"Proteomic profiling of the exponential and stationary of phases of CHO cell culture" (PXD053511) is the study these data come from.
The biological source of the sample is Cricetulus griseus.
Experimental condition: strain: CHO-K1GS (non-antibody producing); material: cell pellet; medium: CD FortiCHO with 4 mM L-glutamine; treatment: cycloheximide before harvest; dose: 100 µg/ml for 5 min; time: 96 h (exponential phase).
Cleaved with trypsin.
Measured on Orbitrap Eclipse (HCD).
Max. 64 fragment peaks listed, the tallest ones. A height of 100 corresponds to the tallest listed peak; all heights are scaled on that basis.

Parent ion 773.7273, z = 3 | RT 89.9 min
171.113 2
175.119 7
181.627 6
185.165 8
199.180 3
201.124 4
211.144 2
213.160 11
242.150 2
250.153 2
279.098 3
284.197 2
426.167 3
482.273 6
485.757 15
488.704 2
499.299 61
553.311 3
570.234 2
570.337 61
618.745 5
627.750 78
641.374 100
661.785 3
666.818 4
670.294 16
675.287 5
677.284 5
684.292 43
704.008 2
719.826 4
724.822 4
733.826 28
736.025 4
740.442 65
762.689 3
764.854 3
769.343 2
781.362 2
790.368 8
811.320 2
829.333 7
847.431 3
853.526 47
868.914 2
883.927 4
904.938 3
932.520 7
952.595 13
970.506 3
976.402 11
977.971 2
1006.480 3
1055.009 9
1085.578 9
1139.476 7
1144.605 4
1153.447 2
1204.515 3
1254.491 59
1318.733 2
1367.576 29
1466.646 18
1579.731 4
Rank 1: TGSETHSEFYDIVLVAAPLNR (0.99)
Monoisotopic mass: 2318.1543 Da | Bonds covered: 11 of 20 | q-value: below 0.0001 | Protein: Prenylcysteine oxidase 1 (Pcyox1, G3HXK8) | Location: 299-319 | Protein's organism: Cricetulus griseus | Precursor neutral mass: 2318.160 Da | Order taken from the database: T1-E8, P18-N20
Marked peaks: 171.113 is int. VA, 175.119 is y1, 185.165 is int. IV-CO, 211.144 is int. PL, 213.160 is int. IV, 242.150 is int. VAA, 250.153 is y4++, 279.098 is int. YD, 284.197 is int. LVA, 426.167 is int. FYD, 482.273 is y4-NH3, 488.704 is b9++, 499.299 is y4, 553.311 is y5-NH3, 570.234 is b10++, 570.337 is y5, 618.745 is b11-H2O++, 627.750 is b11++, 641.374 is y6, 675.287 is b12-H2O++, 684.292 is b12++, 724.822 is b13-H2O++, 733.826 is b13++, 740.442 is y7, 781.362 is b14-H2O++, 790.368 is b14++, 811.320 is b8-H2O, 829.333 is b8, 853.526 is y8, 952.595 is y9, 976.402 is b9, 1139.476 is b10, 1254.491 is b11, 1367.576 is b12, 1466.646 is b13, 1579.731 is b14